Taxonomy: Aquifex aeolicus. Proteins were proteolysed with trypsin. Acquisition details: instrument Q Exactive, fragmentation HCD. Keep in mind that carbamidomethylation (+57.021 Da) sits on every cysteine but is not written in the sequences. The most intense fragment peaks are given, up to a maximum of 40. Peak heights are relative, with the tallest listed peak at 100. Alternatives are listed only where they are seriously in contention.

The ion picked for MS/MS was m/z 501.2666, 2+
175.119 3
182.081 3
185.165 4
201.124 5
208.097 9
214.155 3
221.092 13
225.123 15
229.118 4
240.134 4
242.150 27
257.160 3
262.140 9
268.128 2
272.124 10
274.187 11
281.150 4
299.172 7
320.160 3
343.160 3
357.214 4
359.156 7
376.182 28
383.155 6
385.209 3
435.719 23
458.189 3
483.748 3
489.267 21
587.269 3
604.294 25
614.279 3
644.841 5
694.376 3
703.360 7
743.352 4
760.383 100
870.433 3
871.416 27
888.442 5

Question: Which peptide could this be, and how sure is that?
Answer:
* LQGVDINDK, probability 99%

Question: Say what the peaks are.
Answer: y2 262.140, y3 376.182, y4 489.267, y5 604.294, y6 703.360, y7 760.383, y8 888.442, b2 242.150, b3 299.172, y3-NH3 359.156, y5-NH3 587.269, y7-NH3 743.352, y8-H2O 870.433, y8-NH3 871.416, y8-H2O 2+ 435.719, b2-NH3 225.123, a2 214.155, internal DI-CO 201.124, internal DI 229.118, internal GVD 272.124, internal DIN 343.160, internal GVDI 385.209, internal DIND 458.189

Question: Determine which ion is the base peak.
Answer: Peak m/z 760.383 -> y7: the last 7 residues (GVDINDK), charge 1+.

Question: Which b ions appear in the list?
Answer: b2 and b3.

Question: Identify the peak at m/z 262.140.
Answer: That peak, m/z 262.140, is y2: the last 2 residues (DK), charge 1+.

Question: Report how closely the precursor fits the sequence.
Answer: The expected m/z is 501.2667, making the error -0.3 ppm.